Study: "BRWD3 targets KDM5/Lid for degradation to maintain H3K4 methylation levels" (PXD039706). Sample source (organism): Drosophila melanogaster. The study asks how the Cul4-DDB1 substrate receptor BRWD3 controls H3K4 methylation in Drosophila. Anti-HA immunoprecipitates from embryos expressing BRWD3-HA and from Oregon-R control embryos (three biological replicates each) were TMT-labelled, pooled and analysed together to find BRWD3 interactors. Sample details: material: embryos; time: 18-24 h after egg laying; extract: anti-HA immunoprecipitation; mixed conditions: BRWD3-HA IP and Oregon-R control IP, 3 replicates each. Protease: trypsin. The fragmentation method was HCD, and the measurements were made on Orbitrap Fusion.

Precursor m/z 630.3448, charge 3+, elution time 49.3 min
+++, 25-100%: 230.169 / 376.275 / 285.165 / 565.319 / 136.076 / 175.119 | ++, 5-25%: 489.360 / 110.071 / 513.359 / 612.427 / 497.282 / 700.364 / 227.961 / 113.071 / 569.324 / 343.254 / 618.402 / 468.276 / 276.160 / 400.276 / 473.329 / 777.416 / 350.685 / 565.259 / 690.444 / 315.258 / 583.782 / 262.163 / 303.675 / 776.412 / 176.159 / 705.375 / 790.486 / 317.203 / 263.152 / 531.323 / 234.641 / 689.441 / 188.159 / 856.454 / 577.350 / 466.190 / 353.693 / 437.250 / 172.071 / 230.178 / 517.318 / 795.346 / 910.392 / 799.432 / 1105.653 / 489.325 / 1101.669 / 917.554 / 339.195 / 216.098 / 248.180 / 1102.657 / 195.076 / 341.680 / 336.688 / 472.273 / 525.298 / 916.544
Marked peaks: whole tag at 230.169, y1 at 376.275, b3++ at 285.165, y2 at 489.360, imm(H) at 110.071, b4 at 700.364, b3 at 569.324, y3 at 618.402, b2 at 468.276, b3-H2O++ at 276.160, b4++ at 350.685, y5 at 790.486, b2++ at 234.641, y4 at 689.441, b6 at 856.454, b5 at 799.432, b4-H2O++ at 341.680
Candidate: [TMT6plex]-THTMVGNETAELK[TMT6plex]
Probability: 0.99
Other candidates: none close
Modifications: a TMT 6/10/11-plex tag on the N-terminus and a TMT 6/10/11-plex tag on K13; Theoretical neutral mass: 1888.0130 Da; Explained intensity: 42%; Bond coverage: 10 of 12; Source protein: Kinesin-like protein Klp61F (Klp61F, P46863); Protein positions: 110-122; Precursor neutral mass: 1888.013 Da; Residues whose order the peaks leave open: T1-H2, N7-E8